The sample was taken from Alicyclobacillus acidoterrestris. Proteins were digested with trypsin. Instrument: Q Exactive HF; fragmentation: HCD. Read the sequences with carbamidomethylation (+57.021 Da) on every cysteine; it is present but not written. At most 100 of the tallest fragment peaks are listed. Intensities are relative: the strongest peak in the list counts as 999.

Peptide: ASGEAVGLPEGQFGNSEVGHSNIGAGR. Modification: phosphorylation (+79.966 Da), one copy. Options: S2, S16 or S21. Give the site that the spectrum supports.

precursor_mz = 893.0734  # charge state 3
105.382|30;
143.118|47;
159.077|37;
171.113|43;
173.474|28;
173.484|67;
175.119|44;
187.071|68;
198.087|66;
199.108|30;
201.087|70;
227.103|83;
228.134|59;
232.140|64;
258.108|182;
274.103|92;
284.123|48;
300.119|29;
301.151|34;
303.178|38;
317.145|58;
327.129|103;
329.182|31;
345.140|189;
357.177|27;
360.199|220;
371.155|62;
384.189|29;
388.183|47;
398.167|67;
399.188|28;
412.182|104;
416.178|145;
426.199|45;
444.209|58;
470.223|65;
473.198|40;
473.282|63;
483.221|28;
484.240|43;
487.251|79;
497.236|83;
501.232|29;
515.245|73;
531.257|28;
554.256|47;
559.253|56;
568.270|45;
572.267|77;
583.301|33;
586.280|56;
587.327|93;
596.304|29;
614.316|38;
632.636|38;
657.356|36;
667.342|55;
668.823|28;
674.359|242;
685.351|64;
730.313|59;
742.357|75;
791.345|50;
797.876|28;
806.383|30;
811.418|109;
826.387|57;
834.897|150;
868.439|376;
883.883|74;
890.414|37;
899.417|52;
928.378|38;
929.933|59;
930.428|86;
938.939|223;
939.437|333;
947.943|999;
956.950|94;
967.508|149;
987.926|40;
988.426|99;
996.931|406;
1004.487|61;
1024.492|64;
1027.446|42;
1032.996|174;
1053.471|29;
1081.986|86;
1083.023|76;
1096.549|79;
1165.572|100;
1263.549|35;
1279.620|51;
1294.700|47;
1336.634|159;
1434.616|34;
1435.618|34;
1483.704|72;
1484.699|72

The site is S16, and the peptide is written ASGEAVGLPEGQFGNS[Phospho]EVGHSNIGAGR. The ions y7 at 674.359, y9 at 868.439 and y10 at 967.508 fit S16 and not S21. The fragment evidence, b4 at 345.140, b5 at 416.178 and y19 2+ at 996.931, agrees with S16 but not with S2.

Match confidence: 99%
Assignments: internal AV-CO (143.118), b2 (159.077), internal AV (171.113), y1 (175.119), internal GE (187.071), b3-H2O (198.087), internal PE-CO (199.108), internal EA (201.087), internal PE (227.103), internal NI (228.134), y2 (232.140), internal GEA (258.108), internal SGE (274.103), internal PEG (284.123), y3 (303.178), a4 (317.145), b4-H2O (327.129), b4 (345.140), internal GEAV (357.177), y4 (360.199), a5 (388.183), b5-H2O (398.167), internal PEGQ (412.182), b5 (416.178), y5 (473.282), a6 (487.251), b6-H2O (497.236), b6 (515.245), b7-H2O (554.256), internal PEGQF (559.253), b7 (572.267), y6 (587.327), a8 (657.356), b8-H2O (667.342), y14-H3PO4 2+ (668.823), y7 (674.359), b8 (685.351), y15-H3PO4 2+ (742.357), y15 2+ (791.345), y16-H3PO4 2+ (806.383), y8 (811.418), y17-H3PO4 2+ (834.897), y9 (868.439), y17 2+ (883.883), y18-H3PO4 2+ (899.417), y19-H3PO4 2+ (947.943), y10 (967.508), y19-H2O 2+ (987.926), y19-NH3 2+ (988.426), y19 2+ (996.931), y20-H3PO4 2+ (1004.487), y21-H3PO4 2+ (1032.996), y20 2+ (1053.471), y21 2+ (1081.986), y11 (1096.549), y12-H3PO4 (1165.572), y12 (1263.549), y13-H3PO4 (1279.620), y14-H3PO4 (1336.634), y14 (1434.616), y14 13C (1435.618)